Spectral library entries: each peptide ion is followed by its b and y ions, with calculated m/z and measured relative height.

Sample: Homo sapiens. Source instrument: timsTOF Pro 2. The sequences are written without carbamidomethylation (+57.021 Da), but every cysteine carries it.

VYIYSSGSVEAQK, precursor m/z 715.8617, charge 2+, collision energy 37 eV
346.208/95 y_3 | 376.223/51 b_3 | 475.251/61 y_4 | 574.320/55 y_5 | 661.352/66 y_6 | 718.373/100 y_7
805.405/14 y_8 | 892.437/68 y_9 | 1055.500/53 y_10 | 1168.584/12 y_11

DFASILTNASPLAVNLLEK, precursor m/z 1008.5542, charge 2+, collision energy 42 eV
263.103/56 b_2 | 334.140/78 b_3 | 421.172/46 b_4 | 502.324/34 y_4 | 534.256/78 b_5 | 616.366/18 y_5
647.340/100 b_6 | 748.388/78 b_7 | 786.472/40 y_7 | 862.430/59 b_8 | 933.468/45 b_9 | 996.609/36 y_9
1020.500/56 b_10 | 1083.641/52 y_10 | 1154.678/47 y_11 | 1268.721/36 y_12 | 1369.769/20 y_13 | 1682.969/17 y_16

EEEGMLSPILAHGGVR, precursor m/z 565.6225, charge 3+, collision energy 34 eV
259.092/32 b_2 | 263.148/36 y_5^2+ | 274.187/29 y_2 | 298.667/45 y_6^2+ | 331.209/17 y_3 | 355.209/33 y_7^2+
388.135/25 b_3 | 388.230/34 y_4 | 411.751/57 y_8^2+ | 445.157/27 b_4 | 460.277/52 y_9^2+ | 503.793/36 y_10^2+
525.289/25 y_5 | 596.326/82 y_6 | 689.281/18 b_6 | 709.410/100 y_7 | 822.494/32 y_8 | 919.547/82 y_9
1006.579/49 y_10 | 1119.663/18 y_11 | 1307.725/5 y_13

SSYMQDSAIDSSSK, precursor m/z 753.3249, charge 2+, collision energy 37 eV
321.177/100 y_3 | 338.135/67 b_3 | 408.209/61 y_4 | 469.175/65 b_4 | 523.236/92 y_5 | 597.234/87 b_5
636.320/74 y_6 | 707.357/98 y_7 | 712.261/59 b_6 | 794.389/89 y_8 | 870.330/80 b_8 | 909.416/25 y_9
983.414/72 b_9 | 1037.475/52 y_10 | 1098.441/25 b_10 | 1168.515/28 y_11